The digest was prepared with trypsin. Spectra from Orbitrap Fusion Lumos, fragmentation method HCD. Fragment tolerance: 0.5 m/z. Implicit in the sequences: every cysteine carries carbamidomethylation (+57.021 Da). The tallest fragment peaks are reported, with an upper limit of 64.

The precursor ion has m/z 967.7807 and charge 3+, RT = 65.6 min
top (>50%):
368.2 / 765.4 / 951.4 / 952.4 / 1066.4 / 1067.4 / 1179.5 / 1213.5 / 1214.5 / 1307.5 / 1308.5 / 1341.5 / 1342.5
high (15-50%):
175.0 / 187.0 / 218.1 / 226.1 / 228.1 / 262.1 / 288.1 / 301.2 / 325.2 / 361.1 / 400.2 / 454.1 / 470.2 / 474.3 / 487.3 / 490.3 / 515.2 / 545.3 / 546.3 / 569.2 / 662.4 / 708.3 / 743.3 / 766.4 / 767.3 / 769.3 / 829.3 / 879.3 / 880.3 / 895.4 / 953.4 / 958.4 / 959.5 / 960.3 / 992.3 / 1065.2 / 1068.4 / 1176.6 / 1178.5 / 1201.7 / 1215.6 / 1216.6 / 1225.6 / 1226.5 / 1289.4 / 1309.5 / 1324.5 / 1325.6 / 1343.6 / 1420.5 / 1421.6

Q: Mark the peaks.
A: 175.0 (y1 +R), 262.1 (y2 +S), 361.1 (y3 +V), 474.3 (y4 +L), 545.3 (y5 +A), 708.3 (y6 +Y), 765.4 (y7 +G), 951.4 (y9 +GE), 1066.4 (y10 +D), 1213.5 (y11 +F), 1341.5 (y12 +Q), 1342.5 (y25^2+), 218.1 (b2 +GC), 829.3 (b8), 958.4 (b9 +E), 1289.4 (b12 +DSE), 1179.5 (b22^2+), 1214.5 (b23^2+ +A), 1324.5 (y12-NH3), 400.2 (b4-H2O), 766.4 (y7 isotope), 952.4 (y9 isotope), 1325.6 (y12-NH3 isotope)

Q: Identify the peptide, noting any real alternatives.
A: GCTVSPQVEDSEGTIQFDGEGYALVSR [0.99]

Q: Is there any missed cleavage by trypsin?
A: No site was missed.